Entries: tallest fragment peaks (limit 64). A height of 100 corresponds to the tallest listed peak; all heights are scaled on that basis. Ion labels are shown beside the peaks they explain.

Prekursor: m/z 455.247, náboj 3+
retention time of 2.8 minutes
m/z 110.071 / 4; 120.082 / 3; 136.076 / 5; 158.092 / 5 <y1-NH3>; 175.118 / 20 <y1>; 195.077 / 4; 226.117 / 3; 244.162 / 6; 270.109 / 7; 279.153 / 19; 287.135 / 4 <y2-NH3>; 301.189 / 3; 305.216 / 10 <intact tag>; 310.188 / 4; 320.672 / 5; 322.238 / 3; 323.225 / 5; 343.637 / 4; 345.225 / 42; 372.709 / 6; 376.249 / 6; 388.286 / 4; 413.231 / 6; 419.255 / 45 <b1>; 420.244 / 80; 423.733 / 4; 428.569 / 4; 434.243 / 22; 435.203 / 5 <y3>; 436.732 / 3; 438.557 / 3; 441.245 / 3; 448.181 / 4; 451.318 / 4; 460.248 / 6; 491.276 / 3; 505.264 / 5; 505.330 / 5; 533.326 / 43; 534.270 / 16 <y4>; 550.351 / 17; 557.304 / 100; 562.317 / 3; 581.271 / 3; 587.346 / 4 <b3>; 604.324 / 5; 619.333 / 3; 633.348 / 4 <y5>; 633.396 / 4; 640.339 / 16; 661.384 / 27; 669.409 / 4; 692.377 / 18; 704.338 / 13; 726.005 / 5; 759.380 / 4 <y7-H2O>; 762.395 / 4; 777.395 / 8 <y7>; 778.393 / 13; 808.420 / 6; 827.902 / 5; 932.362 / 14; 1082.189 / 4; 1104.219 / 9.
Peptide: [TMTpro]-NPAGSVVMER (very high, 99%)
Modifications: a TMTpro tag on the N-terminus
Molecular formula: C51[13C]7H99N15[15N]2O18S
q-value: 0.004
Order not fixed by the main ion series: P2-A3, G4-S5, M8-E9

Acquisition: The sample was taken from Homo sapiens. Experimental condition: run type: fraction series; material: spinal cord tissue; extract: high-pH reversed-phase peptide fraction; fraction: 62. enzyme=trypsin. Fragmentation was carried out by HCD, with Orbitrap Astral as the instrument.